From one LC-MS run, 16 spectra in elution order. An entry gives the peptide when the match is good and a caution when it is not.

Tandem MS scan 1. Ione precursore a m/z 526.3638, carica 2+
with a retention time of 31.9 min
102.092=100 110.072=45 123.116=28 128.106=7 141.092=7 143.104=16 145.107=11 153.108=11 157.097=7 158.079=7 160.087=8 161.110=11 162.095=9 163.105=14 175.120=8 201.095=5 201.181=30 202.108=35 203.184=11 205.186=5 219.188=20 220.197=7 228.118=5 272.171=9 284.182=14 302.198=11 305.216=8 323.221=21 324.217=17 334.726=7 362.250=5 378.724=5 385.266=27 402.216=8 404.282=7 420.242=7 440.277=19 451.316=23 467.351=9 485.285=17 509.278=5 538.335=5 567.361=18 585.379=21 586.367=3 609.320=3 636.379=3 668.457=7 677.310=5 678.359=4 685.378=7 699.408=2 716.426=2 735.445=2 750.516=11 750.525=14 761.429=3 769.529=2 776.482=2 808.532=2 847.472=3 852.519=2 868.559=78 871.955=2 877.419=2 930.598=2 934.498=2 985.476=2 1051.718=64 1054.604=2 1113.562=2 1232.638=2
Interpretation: no confident match

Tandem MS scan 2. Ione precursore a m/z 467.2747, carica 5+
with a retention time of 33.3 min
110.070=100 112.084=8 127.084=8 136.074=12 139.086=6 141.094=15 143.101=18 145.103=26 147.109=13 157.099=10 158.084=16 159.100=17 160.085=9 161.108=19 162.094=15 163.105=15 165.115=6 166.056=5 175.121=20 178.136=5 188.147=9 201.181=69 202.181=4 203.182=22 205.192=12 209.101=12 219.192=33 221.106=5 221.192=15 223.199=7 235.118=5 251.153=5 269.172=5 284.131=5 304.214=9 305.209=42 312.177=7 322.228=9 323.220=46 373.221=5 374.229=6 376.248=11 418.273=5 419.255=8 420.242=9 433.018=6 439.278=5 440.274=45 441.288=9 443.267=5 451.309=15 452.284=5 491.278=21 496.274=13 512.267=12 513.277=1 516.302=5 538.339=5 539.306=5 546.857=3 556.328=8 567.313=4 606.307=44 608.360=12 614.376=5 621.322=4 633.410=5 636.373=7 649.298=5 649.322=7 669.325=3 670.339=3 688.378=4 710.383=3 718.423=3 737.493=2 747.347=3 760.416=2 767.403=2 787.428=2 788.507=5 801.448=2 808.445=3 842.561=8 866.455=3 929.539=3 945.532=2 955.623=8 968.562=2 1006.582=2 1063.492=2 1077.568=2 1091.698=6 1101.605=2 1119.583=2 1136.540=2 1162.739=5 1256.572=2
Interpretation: no confident match

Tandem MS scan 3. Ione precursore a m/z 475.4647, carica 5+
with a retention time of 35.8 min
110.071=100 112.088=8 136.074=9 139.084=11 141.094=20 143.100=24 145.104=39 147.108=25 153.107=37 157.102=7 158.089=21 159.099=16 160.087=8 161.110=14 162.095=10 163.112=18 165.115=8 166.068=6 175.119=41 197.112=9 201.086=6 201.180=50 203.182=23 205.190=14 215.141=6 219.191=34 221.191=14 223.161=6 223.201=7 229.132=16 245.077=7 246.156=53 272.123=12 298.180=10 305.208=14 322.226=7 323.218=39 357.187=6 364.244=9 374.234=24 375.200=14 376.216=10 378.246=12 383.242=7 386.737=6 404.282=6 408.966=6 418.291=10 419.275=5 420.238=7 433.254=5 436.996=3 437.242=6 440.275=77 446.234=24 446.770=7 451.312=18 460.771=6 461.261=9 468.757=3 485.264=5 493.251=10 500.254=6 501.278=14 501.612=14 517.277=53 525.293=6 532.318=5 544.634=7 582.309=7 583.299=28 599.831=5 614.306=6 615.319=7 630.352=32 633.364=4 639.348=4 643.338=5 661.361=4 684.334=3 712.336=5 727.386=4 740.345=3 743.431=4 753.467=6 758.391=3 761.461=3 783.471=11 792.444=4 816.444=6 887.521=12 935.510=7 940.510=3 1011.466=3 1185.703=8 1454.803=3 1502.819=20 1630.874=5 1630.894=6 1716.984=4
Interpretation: none found

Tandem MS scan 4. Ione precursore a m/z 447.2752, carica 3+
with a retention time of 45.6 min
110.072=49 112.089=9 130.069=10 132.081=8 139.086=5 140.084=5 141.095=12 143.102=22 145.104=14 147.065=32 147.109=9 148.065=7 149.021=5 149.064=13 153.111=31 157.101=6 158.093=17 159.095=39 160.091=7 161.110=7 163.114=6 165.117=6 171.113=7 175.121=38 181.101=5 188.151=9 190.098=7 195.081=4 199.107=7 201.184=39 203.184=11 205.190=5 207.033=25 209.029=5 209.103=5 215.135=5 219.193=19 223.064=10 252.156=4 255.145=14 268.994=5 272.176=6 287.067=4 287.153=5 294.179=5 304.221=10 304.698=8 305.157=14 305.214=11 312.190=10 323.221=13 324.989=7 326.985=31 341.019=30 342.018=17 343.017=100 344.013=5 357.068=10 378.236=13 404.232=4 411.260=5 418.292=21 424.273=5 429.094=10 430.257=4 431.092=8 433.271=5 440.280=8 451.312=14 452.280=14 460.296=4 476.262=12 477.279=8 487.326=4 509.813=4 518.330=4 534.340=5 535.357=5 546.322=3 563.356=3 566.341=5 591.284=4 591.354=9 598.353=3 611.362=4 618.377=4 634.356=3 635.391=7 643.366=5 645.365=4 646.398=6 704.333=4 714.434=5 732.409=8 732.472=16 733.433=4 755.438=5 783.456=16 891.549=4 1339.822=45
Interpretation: [+304.2054]-FRPTLVFR
Reliability: high, 90%
Peaks accounted for:
1339.822 precursor
175.121 y1
158.093 y1-NH3
452.280 b1
305.157 y2-NH3
305.214 cleaved tag
591.354 b2-NH3
304.698 b2 2+
635.391 y5
714.434 y6-H2O
534.340 y4
460.296 b5 2+
618.377 y5-NH3
404.232 y3-NH3
509.813 b6 2+

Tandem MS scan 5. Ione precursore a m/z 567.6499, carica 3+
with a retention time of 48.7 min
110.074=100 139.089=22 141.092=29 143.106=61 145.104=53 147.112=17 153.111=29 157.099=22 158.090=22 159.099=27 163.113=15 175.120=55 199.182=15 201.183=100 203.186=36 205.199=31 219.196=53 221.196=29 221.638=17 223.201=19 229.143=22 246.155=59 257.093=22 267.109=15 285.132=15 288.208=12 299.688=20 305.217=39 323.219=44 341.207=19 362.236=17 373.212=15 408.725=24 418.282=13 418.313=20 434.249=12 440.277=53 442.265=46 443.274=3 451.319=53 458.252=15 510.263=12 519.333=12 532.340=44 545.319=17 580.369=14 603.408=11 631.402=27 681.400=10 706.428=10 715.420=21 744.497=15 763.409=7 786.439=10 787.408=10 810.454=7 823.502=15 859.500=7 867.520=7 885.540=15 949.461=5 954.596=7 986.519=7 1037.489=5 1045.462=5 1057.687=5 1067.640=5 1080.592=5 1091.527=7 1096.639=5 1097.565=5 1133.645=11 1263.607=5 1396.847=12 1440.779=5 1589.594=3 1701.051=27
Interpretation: [+304.2054]-HVGM[+15.9949]AVAGLLADAR
Reliability: very high, 98%
Peaks accounted for:
110.074 immonium H
246.155 y2
175.120 y1
442.265 b1
408.725 b5 2+
158.090 y1-NH3
715.420 y7
299.688 b3 2+
221.638 b1 2+
458.252 b6 2+
434.249 y9-H2O 2+
681.400 b4-CH4SO
786.439 y8
867.520 y9-H2O

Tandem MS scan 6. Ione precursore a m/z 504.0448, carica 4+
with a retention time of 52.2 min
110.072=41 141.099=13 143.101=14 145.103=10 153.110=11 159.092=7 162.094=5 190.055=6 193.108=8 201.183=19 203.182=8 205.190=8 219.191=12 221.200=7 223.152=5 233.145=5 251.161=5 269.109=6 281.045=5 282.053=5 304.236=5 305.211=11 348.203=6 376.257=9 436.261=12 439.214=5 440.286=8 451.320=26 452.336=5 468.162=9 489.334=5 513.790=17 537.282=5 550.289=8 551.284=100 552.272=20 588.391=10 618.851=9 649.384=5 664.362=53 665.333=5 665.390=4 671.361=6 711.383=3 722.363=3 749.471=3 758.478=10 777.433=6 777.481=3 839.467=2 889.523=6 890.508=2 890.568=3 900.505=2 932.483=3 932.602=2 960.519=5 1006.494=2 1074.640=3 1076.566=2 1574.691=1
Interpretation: [+304.2054]-MDLLPLHMGLHK[+304.2054]
Reliability: very high, 99%
Peaks accounted for:
551.284 b2
664.362 b3
110.072 immonium H
451.320 y1
513.790 y6 2+
436.261 b1
305.211 cleaved tag
758.478 y4
889.523 y5
269.109 int. HM
348.203 int. PLH
777.433 b4
439.214 int. LHMG

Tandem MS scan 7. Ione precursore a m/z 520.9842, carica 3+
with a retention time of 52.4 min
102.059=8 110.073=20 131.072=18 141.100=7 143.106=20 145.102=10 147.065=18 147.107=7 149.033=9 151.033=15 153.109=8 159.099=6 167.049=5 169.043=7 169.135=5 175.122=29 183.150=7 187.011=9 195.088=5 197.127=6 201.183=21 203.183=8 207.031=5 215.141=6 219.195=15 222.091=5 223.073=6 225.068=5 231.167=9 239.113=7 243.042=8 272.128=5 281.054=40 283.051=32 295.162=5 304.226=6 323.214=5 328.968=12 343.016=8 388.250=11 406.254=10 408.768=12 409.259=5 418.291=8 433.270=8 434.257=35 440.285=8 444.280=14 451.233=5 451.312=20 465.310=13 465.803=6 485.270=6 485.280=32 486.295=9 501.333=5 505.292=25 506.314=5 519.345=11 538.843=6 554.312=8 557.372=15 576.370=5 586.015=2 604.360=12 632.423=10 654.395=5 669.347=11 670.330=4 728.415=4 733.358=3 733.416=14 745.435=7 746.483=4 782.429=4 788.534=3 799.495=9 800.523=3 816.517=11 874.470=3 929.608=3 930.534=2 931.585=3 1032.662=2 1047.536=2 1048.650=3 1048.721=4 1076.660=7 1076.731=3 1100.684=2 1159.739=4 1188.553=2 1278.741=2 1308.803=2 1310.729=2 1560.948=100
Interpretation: [+304.2054]-RLLELFPVNR
Reliability: moderate, 80%
Peaks accounted for:
1560.948 precursor
485.280 y4
175.122 y1
557.372 b2-NH3
465.310 b5 2+
408.768 b4 2+
816.517 b4
799.495 b4-NH3
745.435 y6
1076.660 b6
538.843 b6 2+
728.415 y6-NH3
874.470 y7
788.534 a4
929.608 b5

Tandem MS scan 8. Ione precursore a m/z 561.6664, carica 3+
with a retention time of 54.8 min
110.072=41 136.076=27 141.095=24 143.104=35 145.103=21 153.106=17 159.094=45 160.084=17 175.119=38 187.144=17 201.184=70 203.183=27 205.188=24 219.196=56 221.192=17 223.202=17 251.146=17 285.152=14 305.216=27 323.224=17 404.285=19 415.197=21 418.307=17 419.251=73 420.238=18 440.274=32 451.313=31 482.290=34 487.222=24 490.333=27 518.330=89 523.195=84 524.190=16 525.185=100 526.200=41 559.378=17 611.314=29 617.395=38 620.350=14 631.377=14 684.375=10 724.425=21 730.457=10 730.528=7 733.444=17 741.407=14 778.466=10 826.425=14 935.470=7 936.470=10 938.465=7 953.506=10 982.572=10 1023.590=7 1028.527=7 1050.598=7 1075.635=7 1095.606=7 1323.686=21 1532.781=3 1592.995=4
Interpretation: [+304.2054]-NVVLQTLEGHLR
Reliability: very high, 99%
Peaks accounted for:
518.330 b2
419.251 b1
110.072 immonium H
175.119 y1
617.395 b3
482.290 y4
611.314 y5
305.216 cleaved tag
490.333 a2
953.506 y8

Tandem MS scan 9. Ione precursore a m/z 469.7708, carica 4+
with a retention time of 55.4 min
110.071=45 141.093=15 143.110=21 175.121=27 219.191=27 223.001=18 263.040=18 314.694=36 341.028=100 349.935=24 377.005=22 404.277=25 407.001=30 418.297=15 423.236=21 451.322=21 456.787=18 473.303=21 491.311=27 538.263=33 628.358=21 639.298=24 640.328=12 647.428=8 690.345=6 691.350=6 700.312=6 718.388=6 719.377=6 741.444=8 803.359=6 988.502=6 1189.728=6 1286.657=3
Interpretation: [+304.2054]-VSHLLGINVTDFTR
Reliability: very high, 99%
Peaks accounted for:
110.071 immonium H
314.694 b3 2+
538.263 y4
491.311 b2
175.121 y1
404.277 b1
639.298 y5
423.236 y3
473.303 b2-H2O
741.444 b4

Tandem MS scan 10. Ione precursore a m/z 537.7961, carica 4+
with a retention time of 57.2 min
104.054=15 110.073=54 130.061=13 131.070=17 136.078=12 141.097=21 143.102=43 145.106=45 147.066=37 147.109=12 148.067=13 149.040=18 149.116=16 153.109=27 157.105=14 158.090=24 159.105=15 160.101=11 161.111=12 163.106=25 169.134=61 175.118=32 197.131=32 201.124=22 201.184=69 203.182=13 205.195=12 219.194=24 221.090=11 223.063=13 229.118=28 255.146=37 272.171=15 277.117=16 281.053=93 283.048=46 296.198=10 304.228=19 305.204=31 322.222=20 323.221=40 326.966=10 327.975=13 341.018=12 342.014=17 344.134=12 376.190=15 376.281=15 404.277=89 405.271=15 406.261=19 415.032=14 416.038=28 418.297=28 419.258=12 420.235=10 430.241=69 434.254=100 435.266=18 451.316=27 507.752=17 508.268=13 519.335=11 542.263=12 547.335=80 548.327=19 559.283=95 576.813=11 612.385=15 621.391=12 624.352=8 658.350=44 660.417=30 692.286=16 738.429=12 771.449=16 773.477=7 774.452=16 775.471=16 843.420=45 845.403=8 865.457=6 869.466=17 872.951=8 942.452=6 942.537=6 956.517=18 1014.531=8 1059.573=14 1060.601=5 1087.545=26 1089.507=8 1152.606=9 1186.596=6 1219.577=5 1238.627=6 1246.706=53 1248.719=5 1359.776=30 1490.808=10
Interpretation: [+304.2054]-VPVFRPMDLMVEASPR
Reliability: very high, 99%
Peaks accounted for:
559.283 y5
404.277 b1
430.241 y4
658.350 y6
255.146 y2-NH3
175.118 y1
1359.776 b9
158.090 y1-NH3
104.054 immonium M
376.281 a1
272.171 y2
542.263 y5-NH3
1490.808 b10
872.951 y15 2+

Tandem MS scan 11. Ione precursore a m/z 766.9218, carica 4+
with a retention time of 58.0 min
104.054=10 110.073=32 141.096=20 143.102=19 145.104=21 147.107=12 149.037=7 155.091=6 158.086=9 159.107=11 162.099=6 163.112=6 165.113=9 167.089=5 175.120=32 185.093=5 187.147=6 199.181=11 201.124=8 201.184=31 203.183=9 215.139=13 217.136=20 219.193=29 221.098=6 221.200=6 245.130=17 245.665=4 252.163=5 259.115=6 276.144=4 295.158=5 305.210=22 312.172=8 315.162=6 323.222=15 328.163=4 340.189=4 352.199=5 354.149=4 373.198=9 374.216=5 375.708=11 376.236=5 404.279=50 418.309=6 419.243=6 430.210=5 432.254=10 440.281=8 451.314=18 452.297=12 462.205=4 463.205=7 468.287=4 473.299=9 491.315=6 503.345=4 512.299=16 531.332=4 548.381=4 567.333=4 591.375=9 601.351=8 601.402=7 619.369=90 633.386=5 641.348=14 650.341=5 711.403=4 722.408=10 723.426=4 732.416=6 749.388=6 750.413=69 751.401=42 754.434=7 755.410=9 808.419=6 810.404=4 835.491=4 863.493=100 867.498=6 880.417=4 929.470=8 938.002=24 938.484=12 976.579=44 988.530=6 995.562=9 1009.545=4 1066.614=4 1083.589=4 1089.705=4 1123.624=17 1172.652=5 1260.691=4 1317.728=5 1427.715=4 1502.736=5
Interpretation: [+304.2054]-VSQMLILTPFQGQGHGAQLLETVHR
Reliability: very high, 99%
Peaks accounted for:
863.493 b5
619.369 b3
750.413 b4
404.279 b1
976.579 b6
175.120 y1
110.073 immonium H
938.002 y17 2+
217.136 int. ML-CO
1123.624 y10
245.130 int. ML
512.299 y4
641.348 y5
215.139 int. LT
104.054 immonium M
995.562 y8
473.299 b2-H2O
591.375 a3
601.351 b3-H2O
312.172 y2
201.124 int. TV
929.470 y17-NH3 2+
754.434 y6
491.315 b2
867.498 y7
732.416 b4-H2O
430.210 int. PFQG
650.341 y12-H2O 2+
1317.728 y12
1260.691 y11
1066.614 y9

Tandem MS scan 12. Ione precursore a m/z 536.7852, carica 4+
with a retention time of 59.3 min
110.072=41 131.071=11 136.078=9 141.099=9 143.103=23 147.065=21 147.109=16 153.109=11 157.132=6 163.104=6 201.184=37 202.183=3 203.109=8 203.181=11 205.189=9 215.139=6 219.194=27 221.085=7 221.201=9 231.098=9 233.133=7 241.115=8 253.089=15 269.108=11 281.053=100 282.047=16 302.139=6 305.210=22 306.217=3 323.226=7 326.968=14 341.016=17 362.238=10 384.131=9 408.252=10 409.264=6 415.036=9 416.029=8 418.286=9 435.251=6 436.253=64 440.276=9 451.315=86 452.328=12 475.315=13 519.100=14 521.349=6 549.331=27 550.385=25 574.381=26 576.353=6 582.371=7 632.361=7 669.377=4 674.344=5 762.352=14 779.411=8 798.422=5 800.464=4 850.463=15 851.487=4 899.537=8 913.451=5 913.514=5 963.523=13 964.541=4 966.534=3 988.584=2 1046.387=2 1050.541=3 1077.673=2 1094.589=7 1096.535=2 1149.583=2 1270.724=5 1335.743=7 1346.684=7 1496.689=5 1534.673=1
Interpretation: [+304.2054]-MLTEAIMHDC[+45.9877]VVK[+304.2054]
Reliability: very high, 99%
Peaks accounted for:
451.315 y1
436.253 b1
110.072 immonium H
549.331 b2
550.385 y2
305.210 cleaved tag
850.463 b5
408.252 a1
384.131 int. MHD
1346.684 b9
1094.589 b7
521.349 a2
674.344 y9-H2O 2+
1050.541 y6

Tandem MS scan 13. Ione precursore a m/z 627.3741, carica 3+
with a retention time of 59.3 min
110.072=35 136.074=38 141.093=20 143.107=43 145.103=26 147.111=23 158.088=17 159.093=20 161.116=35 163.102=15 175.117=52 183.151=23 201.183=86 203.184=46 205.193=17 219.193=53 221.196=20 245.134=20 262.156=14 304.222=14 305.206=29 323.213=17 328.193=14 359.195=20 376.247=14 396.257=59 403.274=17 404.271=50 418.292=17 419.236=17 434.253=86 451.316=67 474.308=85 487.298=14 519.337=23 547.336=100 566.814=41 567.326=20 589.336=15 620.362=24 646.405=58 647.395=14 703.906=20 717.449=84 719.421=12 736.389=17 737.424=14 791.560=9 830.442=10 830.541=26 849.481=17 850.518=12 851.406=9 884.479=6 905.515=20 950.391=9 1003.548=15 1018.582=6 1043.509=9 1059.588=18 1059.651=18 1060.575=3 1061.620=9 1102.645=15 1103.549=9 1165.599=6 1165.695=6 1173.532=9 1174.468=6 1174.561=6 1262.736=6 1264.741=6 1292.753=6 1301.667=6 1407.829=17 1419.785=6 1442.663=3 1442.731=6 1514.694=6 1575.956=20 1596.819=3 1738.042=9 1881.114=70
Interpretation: [+304.2054]-VFNRPILFDIVSR
Reliability: low, 45%
Peaks accounted for:
474.308 y4
646.405 b8 2+
175.117 y1
703.906 b9 2+
736.389 y6
849.481 y7
589.336 y5
262.156 y2

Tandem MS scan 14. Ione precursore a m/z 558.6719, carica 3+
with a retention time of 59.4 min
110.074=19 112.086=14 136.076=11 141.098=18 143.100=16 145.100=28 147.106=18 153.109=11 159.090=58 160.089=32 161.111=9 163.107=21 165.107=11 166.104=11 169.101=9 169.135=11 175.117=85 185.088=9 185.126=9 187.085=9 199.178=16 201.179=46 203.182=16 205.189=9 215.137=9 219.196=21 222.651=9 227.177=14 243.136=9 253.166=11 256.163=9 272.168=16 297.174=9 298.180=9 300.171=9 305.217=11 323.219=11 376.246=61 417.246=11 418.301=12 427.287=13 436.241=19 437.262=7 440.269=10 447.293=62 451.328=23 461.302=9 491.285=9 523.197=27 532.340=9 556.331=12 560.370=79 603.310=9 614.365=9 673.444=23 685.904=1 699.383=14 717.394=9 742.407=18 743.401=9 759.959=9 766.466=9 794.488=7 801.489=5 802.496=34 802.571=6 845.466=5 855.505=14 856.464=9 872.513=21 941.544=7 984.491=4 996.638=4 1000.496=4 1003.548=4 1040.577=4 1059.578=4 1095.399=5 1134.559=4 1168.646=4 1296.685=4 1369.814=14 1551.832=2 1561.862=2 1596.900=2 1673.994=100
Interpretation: [+304.2054]-AALLELWELRR
Reliability: very high, 98%
Peaks accounted for:
1673.994 precursor
175.117 y1
560.370 b3
447.293 b2
376.246 b1
159.090 immonium W
802.496 b5
673.444 b4
872.513 y6
742.407 y5-NH3
112.086 immonium R-NH3
556.331 y4-NH3
614.365 y9 2+

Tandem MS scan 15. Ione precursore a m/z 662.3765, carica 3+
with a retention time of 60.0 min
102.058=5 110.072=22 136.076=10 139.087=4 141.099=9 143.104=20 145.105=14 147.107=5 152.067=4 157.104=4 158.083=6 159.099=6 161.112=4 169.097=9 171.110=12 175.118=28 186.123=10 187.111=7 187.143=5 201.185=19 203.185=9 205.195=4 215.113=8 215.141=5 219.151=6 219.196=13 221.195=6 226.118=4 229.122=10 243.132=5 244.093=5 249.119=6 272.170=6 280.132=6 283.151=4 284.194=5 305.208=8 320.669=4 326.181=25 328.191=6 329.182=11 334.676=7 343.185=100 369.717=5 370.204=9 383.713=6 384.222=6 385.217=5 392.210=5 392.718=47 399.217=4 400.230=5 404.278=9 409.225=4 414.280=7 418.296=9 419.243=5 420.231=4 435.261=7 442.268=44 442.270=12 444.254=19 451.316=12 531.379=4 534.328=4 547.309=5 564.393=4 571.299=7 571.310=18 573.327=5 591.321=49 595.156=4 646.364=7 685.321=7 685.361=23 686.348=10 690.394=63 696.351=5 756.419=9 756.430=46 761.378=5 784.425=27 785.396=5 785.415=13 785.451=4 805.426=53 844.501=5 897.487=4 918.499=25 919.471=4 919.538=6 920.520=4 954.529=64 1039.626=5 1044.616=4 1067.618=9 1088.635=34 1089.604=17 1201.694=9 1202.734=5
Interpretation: [+304.2054]-HENVIGLLDVFTPAR
Reliability: very high, 99%
Peaks accounted for:
343.185 b3 2+
954.529 b6
690.394 y6
805.426 y7
591.321 y5
392.718 b4 2+
756.430 a4
175.118 y1
784.425 b4
918.499 y8
326.181 y3-NH3
685.361 b3
110.072 immonium H
444.254 y4
571.310 b2
442.270 b1
1067.618 b7
1201.694 y11
169.097 int. PA
414.280 a1
384.222 int. NVIG
383.713 b4-H2O 2+
1039.626 a7
244.093 int. EN
897.487 b14-NH3 2+

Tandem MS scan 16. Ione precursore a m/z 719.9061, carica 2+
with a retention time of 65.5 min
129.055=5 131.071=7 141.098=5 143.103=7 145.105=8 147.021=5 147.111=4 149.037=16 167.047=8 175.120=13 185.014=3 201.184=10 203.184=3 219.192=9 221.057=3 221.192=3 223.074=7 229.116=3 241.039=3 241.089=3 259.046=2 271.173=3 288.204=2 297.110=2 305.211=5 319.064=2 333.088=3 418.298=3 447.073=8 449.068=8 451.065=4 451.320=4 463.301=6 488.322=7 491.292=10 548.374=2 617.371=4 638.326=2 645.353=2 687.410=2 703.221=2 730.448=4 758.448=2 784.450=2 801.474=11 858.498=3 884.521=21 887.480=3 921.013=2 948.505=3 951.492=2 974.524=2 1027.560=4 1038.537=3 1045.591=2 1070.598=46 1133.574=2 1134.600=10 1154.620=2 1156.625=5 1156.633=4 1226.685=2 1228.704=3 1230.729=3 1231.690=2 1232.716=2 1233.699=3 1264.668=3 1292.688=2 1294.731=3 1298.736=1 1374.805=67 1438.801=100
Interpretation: [+304.2054]-WM[+15.9949]ALESILR
Reliability: high, 90%
Peaks accounted for:
1438.801 precursor
884.521 y8-CH4SO
175.120 y1
801.474 y7
491.292 b1
488.322 y4
463.301 a1
305.211 cleaved tag
617.371 y5
730.448 y6
948.505 y8
1264.668 b8
271.173 y2-NH3
1038.537 b6
758.448 b4-CH4SO
288.204 y2
951.492 b5
784.450 y7-NH3
638.326 b2
974.524 b6-CH4SO

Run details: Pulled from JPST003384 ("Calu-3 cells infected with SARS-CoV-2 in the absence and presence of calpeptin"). This one is from Homo sapiens. Sample conditions: strain: Calu-3; material: cells. The digesting enzyme was trypsin. Instrument: TripleTOF 5600.